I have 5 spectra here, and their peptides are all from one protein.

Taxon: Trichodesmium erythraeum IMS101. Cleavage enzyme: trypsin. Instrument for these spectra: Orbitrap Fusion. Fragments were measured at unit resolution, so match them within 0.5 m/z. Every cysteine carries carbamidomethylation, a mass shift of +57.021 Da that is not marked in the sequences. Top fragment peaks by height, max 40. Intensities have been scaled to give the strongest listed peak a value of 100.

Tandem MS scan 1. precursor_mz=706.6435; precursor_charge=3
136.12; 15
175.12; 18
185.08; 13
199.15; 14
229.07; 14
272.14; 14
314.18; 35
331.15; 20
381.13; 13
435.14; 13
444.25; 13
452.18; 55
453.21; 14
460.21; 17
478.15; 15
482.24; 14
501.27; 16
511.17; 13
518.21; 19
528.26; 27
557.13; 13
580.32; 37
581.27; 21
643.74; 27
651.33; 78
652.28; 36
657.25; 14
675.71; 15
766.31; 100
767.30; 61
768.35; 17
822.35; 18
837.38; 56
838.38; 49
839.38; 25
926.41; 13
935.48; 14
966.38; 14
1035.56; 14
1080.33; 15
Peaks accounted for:
y1 175.12
y3 452.18
y4 580.32
y5 651.33
y6 766.31
y7 837.38
y8 966.38
y9 1080.33
b4 229.07
b9 822.35
y2-17 272.14
y3-17 435.14
b6-18 381.13
b7-18 528.26
b8-18 657.25
a5 314.18
imm. Y 136.12
y3 isotope 453.21
y5 isotope 652.28
y6 isotope 767.30
Peptide: GGGGLGFEFSENEADAQYNR
Confidence in the match: 0.99

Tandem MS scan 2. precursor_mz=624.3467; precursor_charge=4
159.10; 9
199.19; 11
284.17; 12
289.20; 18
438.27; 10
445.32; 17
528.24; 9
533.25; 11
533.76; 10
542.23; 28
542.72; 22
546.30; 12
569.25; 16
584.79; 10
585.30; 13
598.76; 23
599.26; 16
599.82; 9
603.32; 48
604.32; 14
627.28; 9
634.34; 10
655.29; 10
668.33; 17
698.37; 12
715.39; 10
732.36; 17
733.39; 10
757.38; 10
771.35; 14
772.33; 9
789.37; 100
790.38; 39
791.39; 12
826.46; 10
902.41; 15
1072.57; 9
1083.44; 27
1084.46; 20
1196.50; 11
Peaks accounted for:
y3 289.20
y5 445.32
y6 546.30
y7 603.32
y8 732.36
y9 789.37
y10 902.41
y12 1072.57
b5 569.25
b6 668.33
b10 1083.44
b10^2+ 542.23
b11 1196.50
b11^2+ 598.76
b12^2+ 655.29
y7-18 585.30
y8-17 715.39
y9-18 771.35
y7 isotope 604.32
y8 isotope 733.39
y9 isotope 790.38
b10 isotope 1084.46
Peptide: LGHNFVGTEQILLGLIGEGTGVAAK
Confidence in the match: 0.99

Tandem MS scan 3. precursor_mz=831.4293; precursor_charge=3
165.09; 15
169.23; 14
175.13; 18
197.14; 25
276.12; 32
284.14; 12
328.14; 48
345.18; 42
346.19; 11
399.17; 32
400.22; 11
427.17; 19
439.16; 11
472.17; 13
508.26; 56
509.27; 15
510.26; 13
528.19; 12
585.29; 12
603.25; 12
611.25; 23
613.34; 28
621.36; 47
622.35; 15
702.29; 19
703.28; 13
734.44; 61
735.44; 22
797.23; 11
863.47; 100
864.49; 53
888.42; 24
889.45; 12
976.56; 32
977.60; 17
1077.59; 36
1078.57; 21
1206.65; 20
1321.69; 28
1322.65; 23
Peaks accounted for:
y1 175.13
y3 345.18
y4 508.26
y5 621.36
y6 734.44
y7 863.47
y8 976.56
y9 1077.59
y10 1206.65
y11 1321.69
b2 276.12
b4 472.17
b5 603.25
b6 702.29
b8 888.42
y3-17 328.14
b5-18 585.29
y4 isotope 509.27
y5 isotope 622.35
y6 isotope 735.44
y7 isotope 864.49
b8 isotope 889.45
y8 isotope 977.60
y9 isotope 1078.57
y11 isotope 1322.65
Peptide: FQPVMVGEPSVDETIEILYGLR
Confidence in the match: 0.99

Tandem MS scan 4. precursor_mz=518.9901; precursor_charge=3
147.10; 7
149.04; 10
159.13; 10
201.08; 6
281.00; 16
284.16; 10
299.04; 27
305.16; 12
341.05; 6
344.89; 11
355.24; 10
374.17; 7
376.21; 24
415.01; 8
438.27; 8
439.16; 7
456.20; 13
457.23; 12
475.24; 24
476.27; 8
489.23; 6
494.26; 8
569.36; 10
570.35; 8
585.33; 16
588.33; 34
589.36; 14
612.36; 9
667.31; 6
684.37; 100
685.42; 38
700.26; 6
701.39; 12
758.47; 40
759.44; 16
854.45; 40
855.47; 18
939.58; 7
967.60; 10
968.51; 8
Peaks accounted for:
y1 147.10
y3 305.16
y4 376.21
y5 475.24
y6 588.33
y7 701.39
y8 758.47
y10^2+ 494.26
y14^2+ 700.26
b3 355.24
b4 456.20
b5 569.36
b6 684.37
b8 854.45
b9 967.60
b4-18 438.27
b6-17 667.31
a9 939.58
y5 isotope 476.27
y6 isotope 589.36
b6 isotope 685.42
y8 isotope 759.44
b8 isotope 855.47
Peptide: RVVTLDIGLLVAGTK
Confidence in the match: 0.99

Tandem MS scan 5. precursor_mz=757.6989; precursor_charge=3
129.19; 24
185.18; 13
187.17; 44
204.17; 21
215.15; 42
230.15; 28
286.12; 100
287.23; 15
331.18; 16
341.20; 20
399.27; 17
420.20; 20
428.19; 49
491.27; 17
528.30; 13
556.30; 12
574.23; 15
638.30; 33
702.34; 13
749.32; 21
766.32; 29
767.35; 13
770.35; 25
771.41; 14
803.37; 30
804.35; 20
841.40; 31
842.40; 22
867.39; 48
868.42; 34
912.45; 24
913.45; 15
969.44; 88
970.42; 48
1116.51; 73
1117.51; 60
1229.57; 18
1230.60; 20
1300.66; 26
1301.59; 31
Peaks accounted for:
y2 204.17
y4 420.20
y5 491.27
y6 638.30
y7 766.32
y8 867.39
b2 230.15
b3 331.18
b4 428.19
y1-18 129.19
y7 isotope 767.35
y8 isotope 868.42
Peptide: TKTPTLDEFGSNLTQM(ox)ASEGK
Confidence in the match: 0.99

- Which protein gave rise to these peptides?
  ATPase AAA-2 (Tery_2437, Q112C2).

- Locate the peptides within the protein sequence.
  LGHNFVGTEQILLGLIGEGTGVAAK (23-47), TKTPTLDEFGSNLTQMASEGK (157-177), RVVTLDIGLLVAGTK (237-251), FQPVMVGEPSVDETIEILYGLR (333-354), GGGGLGFEFSENEADAQYNR (669-688).

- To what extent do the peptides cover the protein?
  Coverage 12% (103/825 residues).